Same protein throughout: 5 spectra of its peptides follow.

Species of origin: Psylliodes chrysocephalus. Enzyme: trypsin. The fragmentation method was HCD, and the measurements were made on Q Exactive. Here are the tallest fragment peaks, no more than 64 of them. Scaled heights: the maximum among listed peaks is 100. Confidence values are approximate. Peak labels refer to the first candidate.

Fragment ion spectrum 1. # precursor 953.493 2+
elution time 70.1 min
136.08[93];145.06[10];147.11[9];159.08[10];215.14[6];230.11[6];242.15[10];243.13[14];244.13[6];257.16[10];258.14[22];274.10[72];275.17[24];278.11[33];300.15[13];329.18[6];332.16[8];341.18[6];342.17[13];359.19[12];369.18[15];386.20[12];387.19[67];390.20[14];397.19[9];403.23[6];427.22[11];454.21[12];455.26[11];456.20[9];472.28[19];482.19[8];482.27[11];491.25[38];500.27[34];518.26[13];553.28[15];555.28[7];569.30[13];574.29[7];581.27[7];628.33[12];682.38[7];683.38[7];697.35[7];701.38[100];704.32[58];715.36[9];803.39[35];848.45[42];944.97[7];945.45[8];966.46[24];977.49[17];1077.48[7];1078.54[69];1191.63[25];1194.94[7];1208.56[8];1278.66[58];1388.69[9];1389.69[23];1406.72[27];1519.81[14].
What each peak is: y1 +K (147.11) | y2 +Q (275.17) | y3 +D (390.20) | y4 +T (491.25) | y6 +PI (701.38) | y7 +F (848.45) | y8 +E (977.49) | y9 +T (1078.54) | y10 +I (1191.63) | y11 +S (1278.66) | y12 +Q (1406.72) | y13 +L (1519.81) | b2 +SG (145.06) | b3 +E (274.10) | b4 +L (387.19) | b5 +L (500.27) | b6 +Q (628.33) | b7 +S (715.36) | y2-H2O (257.16) | y2-NH3 (258.14) | y6-H2O (683.38) | y12-NH3 (1389.69) | b4-H2O (369.18) | b7-H2O (697.35) | a4 (359.19) | a5 (472.28) | int. IT (215.14) | int. LQ (242.15) | int. EL (243.13) | int. GEL (300.15) | int. LQS (329.18) | int. PITD (427.22) | int. PITDQ (555.28)
Top candidate: SGELLQSITEFPITDQK
ID confidence: 99%

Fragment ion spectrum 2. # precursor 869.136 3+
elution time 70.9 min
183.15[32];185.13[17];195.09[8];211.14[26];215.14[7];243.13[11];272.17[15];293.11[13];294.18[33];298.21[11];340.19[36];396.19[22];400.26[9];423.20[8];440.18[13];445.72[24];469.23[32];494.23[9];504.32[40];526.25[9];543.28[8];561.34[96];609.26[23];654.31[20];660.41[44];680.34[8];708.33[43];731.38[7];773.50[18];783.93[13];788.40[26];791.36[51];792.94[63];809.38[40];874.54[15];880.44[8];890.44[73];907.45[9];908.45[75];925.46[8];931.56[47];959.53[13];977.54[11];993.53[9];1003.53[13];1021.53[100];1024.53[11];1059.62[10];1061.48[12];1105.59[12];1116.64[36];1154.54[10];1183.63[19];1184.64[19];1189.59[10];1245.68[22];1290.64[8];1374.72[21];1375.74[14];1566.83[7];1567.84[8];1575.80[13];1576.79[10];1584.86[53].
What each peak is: y2 +FK (294.18) | y4 +PI (504.32) | y5 +G (561.34) | y6 +V (660.41) | y7 +L (773.50) | y8 +T (874.54) | y9 +G (931.56) | y10 +Q (1059.62) | y11 +G (1116.64) | y12 +E (1245.68) | y13 +E (1374.72) | y15 +PL (1584.86) | y15++ (792.94) | b2 +GH (195.09) | b4 +VE (423.20) | b5 +A (494.23) | b6 +D (609.26) | b7 +V (708.33) | b8 +T (809.38) | b9 +V (908.45) | b10 +I (1021.53) | y15-NH3 (1567.84) | y15-H2O++ (783.93) | b8-H2O++ (396.19) | b9-H2O (890.44) | b9-H2O++ (445.72) | b10-H2O (1003.53) | a7 (680.34) | a10 (993.53) | int. IP-CO (183.15) | int. IP (211.14) | int. TL (215.14) | int. LE (243.13) | int. PLE (340.19) | int. PLEE (469.23) | int. PLEEG (526.25) | int. PLEEGQ (654.31)
Top candidate: GHVEADVTVIPLEEGQGTLVGPIFK
ID confidence: 99%

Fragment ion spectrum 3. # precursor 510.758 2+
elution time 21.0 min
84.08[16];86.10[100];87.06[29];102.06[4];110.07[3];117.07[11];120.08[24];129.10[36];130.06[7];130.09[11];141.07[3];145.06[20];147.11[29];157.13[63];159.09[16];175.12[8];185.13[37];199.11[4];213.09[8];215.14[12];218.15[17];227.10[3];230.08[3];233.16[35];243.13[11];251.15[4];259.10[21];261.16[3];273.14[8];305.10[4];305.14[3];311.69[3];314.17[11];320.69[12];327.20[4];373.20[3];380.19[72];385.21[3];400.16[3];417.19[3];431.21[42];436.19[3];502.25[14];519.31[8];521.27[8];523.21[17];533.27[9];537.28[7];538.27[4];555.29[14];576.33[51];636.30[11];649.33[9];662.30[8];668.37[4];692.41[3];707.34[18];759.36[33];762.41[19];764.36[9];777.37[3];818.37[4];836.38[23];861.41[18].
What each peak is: y1 +K (147.11) | y3 +C(cam)E (436.19) | y4 +S (523.21) | y5 +L (636.30) | y6 +A (707.34) | y7 +E (836.38) | b2 +AL (185.13) | b3 +E (314.17) | b4 +A (385.21) | y1-H2O (129.10) | y1-NH3 (130.09) | y7-H2O (818.37) | a2 (157.13) | precursor-NH3++ (502.25) | immonium K-NH3 (84.08) | immonium L/I (86.10) | immonium E (102.06)
Top candidate: ALEALSC(cam)EK
ID confidence: 90%

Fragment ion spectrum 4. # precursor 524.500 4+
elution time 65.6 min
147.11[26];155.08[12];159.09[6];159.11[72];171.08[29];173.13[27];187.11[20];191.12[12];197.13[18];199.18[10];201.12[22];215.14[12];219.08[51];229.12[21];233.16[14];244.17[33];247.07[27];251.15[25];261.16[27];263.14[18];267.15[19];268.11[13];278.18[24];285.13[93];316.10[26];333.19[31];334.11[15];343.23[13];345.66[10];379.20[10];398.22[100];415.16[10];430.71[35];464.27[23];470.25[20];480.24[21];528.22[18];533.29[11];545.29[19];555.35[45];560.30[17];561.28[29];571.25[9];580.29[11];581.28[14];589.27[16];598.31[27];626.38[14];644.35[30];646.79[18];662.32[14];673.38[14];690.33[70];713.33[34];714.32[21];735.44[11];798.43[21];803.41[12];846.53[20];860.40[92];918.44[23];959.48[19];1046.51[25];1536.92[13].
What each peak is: y1 +K (147.11) | y2 +W (333.19) | y3 +H (470.25) | y4 +Q (598.31) | y5 +D (713.33) | y6 +F (860.40) | y6++ (430.71) | y7 +V (959.48) | y7++ (480.24) | y8 +S (1046.51) | y9++ +M (589.27) | y10++ +D (646.79) | b2 +FH (285.13) | b3 +L (398.22) | b4 +Y (561.28) | b5 +E (690.33) | b5++ (345.66) | b6 +L (803.41) | b7 +D (918.44) | y4-NH3 (581.28) | a4 (533.29) | int. SV-CO (159.11) | int. SV (187.11) | int. LD-CO (201.12) | int. MS (219.08) | int. LD (229.12) | int. DM (247.07) | int. HL (251.15) | int. DMS-H2O (316.10) | int. DMS (334.11) | int. FDQH (528.22) | immonium W (159.09)
Top candidate: FHLYELDMSVFDQHWK
ID confidence: 99%

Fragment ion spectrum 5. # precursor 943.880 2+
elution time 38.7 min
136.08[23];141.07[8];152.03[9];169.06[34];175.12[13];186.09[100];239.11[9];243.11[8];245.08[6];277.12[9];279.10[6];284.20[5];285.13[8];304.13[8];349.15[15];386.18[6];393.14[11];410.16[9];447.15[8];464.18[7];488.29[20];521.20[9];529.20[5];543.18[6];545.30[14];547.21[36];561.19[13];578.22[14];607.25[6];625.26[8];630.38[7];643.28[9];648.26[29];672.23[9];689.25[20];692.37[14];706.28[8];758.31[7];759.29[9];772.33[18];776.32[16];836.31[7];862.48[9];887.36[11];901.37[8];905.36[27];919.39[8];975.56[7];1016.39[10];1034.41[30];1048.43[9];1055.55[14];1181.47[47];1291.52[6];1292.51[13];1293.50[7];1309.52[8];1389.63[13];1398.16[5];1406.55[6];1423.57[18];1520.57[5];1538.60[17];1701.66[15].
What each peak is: y4 (547.21) | y5 +T (648.26) | y6 +Q (776.32) | y7 +E (905.36) | y8 +E (1034.41) | y9 +F (1181.47) | y10 +Q (1309.52) | y11 +N (1423.57) | y12 +D (1538.60) | y13 +Y (1701.66) | b2 +GQ (186.09) | b3 +Y (349.15) | b4 +D (464.18) | b5 +N (578.22) | b6 +Q (706.28) | y2-H2O (245.08) | y4-H2O (529.20) | y6-H2O (758.31) | y6-NH3 (759.29) | y7-H2O (887.36) | y8-H2O (1016.39) | y10-H2O (1291.52) | y10-NH3 (1292.51) | y11-NH3 (1406.55) | b2-NH3 (169.06) | b4-NH3 (447.15) | b5-NH3 (561.19) | b6-NH3 (689.25) | b7-NH3 (836.31) | int. TH (239.11) | int. NQ (243.11) | int. FE (277.12) | int. YD (279.10) | int. HF (285.13) | int. THF (386.18) | int. YDN (393.14) | int. QYDN (521.20) | immonium Y (136.08)
Top candidate: GQYDNQFEEQTHFED
ID confidence: 99%

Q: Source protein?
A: Sarcosine dehydrogenase (PSYICH_LOCUS4877, A0A9P0GBV2).

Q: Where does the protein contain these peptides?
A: FHLYELDMSVFDQHWK (314-329), GHVEADVTVIPLEEGQGTLVGPIFK (582-606), SGELLQSITEFPITDQK (656-672), ALEALSCEK (733-741), GQYDNQFEEQTHFED (880-894).

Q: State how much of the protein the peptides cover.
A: The protein has 894 residues and they cover 82 of them (9%).